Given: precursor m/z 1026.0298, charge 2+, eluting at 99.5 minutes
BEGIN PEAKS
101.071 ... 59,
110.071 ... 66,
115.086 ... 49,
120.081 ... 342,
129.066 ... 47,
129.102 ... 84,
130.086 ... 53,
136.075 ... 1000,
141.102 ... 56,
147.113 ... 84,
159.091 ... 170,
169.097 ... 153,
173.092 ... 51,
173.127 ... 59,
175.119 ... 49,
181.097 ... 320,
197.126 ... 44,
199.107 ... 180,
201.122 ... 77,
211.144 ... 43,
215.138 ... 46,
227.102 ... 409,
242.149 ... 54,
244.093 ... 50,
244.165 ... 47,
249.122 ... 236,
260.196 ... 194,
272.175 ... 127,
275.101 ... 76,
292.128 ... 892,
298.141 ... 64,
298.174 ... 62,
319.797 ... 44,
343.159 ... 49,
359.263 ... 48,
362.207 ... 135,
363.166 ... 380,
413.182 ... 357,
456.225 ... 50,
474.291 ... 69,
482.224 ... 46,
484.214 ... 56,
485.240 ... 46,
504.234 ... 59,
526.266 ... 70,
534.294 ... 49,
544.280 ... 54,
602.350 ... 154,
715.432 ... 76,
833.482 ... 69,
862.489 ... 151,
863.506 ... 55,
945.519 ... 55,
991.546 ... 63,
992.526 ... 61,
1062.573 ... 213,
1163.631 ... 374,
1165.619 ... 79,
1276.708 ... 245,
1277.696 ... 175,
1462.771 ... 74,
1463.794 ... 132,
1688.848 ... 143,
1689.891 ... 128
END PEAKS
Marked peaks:
y1 +K	147.113
y2 +L	260.196
y3 +V	359.263
y4 +D	474.291
y5 +Q	602.350
y6 +L	715.432
y7 +F	862.489
y8 +E	991.546
y9 +A	1062.573
y10 +T	1163.631
y11 +L	1276.708
b2 +YQ	292.128
b3 +A	363.166
y1-18	129.102
y1-17	130.086
b2-17	275.101
internal AP-28	141.102
internal AP	169.097
internal TA	173.092
internal LT-18	197.126
internal PE-28	199.107
internal LT	215.138
internal PE	227.102
internal LQ	242.149
internal QD	244.093
internal APE	298.141
internal QDV	343.159
internal PEW	413.182
internal APEW	484.214
internal PEWL	526.266
Imm-Q	101.071
Imm-F	120.081
Imm-Y	136.075
Imm-W	159.091
Potential peptides: {"YQAPEWLTAEFLQDVLK": "secure, 99%"}
Molecular formula: C97H143N21O28
Monoisotopic mass: 2050.0411 Da
Matched intensity: 71%
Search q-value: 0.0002
Observed mass: 2050.045 Da
Termini: one end was not made by the enzyme
Residues the ladder does not order: Y1-Q2, P4-W6

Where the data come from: The sample derives from Drosophila melanogaster. Protease used: trypsin. Recorded with HCD fragmentation (instrument: Q Exactive).